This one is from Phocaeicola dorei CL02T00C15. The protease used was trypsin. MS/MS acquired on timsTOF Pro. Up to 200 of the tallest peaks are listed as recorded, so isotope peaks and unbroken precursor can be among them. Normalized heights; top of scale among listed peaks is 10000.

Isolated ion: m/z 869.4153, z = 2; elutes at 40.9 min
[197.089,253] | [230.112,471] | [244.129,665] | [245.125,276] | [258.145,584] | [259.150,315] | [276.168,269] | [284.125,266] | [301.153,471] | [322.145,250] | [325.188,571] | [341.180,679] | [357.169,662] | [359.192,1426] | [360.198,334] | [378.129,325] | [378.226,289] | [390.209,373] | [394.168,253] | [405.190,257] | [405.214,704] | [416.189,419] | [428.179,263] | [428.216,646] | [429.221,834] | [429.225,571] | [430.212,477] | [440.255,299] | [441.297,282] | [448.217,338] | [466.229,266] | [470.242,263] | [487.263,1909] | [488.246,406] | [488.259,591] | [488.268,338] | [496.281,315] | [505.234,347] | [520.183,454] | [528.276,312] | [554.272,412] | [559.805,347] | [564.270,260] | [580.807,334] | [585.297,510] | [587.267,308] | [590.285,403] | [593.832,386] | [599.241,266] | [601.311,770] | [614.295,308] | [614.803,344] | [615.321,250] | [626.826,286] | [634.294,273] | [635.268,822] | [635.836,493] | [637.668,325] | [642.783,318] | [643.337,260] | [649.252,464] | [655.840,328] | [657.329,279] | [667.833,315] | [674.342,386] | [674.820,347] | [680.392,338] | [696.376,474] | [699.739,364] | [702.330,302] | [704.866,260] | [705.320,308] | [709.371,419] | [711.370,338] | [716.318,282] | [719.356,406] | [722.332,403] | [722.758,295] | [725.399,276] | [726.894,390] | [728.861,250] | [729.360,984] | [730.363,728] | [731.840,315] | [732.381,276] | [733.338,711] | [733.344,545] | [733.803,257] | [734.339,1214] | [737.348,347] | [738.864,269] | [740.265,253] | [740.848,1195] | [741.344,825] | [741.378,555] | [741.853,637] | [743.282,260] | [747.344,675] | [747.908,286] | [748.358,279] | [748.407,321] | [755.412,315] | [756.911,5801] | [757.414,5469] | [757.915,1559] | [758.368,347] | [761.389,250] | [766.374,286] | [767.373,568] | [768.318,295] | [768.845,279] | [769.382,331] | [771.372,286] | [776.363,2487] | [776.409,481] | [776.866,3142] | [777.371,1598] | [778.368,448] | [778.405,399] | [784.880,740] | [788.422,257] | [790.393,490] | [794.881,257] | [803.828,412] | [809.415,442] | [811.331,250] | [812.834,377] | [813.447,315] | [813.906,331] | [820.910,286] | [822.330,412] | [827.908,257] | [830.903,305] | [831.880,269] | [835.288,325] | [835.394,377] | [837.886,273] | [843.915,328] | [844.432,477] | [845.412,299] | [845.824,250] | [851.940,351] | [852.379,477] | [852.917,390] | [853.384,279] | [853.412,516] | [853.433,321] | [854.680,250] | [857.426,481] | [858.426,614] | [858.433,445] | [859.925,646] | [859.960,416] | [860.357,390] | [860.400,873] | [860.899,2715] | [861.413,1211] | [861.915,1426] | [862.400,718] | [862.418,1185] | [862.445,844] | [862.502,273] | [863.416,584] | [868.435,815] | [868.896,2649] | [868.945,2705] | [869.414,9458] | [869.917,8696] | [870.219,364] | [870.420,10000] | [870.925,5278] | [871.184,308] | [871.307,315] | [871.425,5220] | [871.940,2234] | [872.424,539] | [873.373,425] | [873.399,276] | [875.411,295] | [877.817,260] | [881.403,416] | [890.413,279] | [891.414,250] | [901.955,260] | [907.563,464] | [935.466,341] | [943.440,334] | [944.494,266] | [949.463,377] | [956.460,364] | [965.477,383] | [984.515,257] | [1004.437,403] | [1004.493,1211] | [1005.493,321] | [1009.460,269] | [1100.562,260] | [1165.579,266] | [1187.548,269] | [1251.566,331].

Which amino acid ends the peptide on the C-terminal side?
R, arginine.

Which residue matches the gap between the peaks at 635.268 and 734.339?
A residue mass of 99.068, that of valine (V), matches the observed gap of 99.071.

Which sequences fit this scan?
SVAFN[Deamidated]DVFQQNPNTR - very strong, 98%

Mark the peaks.
y2: 276.168
y3: 390.209
y4: 487.263
y5: 601.311
y6: 729.360
y7: 857.426
y7^2+: 429.221
y8: 1004.493
y12^2+: 740.848
y13^2+: 776.363
b3: 258.145
b4: 405.214
b6: 635.268
b7: 734.339
b8: 881.403
b9: 1009.460
b11: 1251.566
y4-NH3: 470.242
y12-H2O^2+: 731.840
b7-H2O: 716.318
a8: 853.412
parent-H2O^2+: 860.400
parent-NH3^2+: 860.899
parent^2+: 869.414
int. FN[Deamidated]D: 378.129
y4 isotope: 488.268
y6 isotope: 730.363
y12^2+ isotope: 741.344
y13^2+ isotope: 776.866
y13^2+ 2nd isotope: 777.371
y7 isotope: 858.433
parent^2+ isotope: 869.917
parent^2+ 2nd isotope: 870.420
parent^2+ 3rd isotope: 870.925
y8 isotope: 1005.493

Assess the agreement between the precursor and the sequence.
The theoretical m/z is 869.4132, which gives an error of +2.4 ppm.